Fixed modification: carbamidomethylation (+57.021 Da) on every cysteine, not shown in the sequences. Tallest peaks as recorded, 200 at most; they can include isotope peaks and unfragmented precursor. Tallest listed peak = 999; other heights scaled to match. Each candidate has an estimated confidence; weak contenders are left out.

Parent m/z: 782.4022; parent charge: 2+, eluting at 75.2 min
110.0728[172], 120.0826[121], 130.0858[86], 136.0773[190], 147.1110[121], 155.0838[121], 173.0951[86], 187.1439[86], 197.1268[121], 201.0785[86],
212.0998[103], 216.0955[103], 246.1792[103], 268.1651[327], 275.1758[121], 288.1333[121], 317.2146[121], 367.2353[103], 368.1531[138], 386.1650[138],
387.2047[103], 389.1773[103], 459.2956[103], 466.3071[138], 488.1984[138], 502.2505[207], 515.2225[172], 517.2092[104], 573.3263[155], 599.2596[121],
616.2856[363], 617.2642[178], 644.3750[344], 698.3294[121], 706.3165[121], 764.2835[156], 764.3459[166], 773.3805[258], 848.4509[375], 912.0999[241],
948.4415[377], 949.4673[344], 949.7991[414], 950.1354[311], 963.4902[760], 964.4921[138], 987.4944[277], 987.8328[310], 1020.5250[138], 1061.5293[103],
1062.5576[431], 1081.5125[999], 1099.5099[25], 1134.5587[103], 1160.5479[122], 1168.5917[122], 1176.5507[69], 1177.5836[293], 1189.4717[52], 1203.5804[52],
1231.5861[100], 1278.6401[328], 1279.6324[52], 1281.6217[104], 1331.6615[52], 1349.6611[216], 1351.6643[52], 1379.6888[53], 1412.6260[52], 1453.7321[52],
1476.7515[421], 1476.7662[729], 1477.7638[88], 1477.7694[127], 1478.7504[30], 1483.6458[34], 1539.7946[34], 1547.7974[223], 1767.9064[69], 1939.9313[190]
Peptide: ITATDVDGFANALQK, 0.99
Precursor mass error: -2.7 ppm
Matched intensity: 34%
Backbone bonds with an ion: 13 of 14
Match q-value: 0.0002
Observed mass: 1562.790 Da
Residues the ladder does not order: I1-T2
Assignments:
- 147.1110: y1+ +K
- 275.1758: y2+ +Q
- 459.2956: y4+ +AL
- 573.3263: y5+ +N
- 644.3750: y6+ +A
- 848.4509: y8+ +GF
- 963.4902: y9+ +D
- 1062.5576: y10+ +V
- 1177.5836: y11+ +D
- 1278.6401: y12+ +T
- 1349.6611: y13+ +A
- 502.2505: b5+
- 773.3805: b8+ +VDG
- 1176.5507: b12+
- 130.0858: y1-NH3+
- 1160.5479: y11-NH3+
- 1331.6615: y13-H2O+
- 197.1268: b2-H2O+
- 268.1651: b3-H2O+
- 698.3294: b7-H2O+
- 187.1439: a2+
- 120.0826: F immonium
- 964.4921: y9+ iso1
- 1279.6324: y12+ iso1

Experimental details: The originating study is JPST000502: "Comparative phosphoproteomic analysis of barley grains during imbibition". The study asks how after-ripening, which reduces grain dormancy, changes phosphosignaling in barley embryos during water imbibition. Freshly harvested and after-ripened half-grains were imbibed for 0, 1, 3 and 10 h, and the phosphoproteomes of the dissected embryos were compared. Sample conditions: organism: Hordeum vulgare; strain: Golden Promise; material: embryo; extract: phosphopeptide enrichment (HAMMOC, titania). Proteins were digested with trypsin. MS instrument: TripleTOF 5600.